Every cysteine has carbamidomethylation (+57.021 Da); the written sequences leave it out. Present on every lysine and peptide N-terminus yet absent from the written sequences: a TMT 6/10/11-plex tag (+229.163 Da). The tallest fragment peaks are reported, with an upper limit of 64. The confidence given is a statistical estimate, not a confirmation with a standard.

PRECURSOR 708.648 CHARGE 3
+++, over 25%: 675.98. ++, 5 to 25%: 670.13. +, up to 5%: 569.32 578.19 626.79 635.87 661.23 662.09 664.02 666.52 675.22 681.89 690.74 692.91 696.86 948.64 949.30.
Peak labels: none
Peptide: unknown

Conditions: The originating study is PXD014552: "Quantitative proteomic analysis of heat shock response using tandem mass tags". The specimen is from Saccharomyces cerevisiae. Recorded for this sample: run type: fraction series; method: TMT 2-plex, multinotch SPS-MS3, Orbitrap Fusion; fraction: fraction 3. Low-resolution MS/MS; allow 0.5 m/z on fragment masses.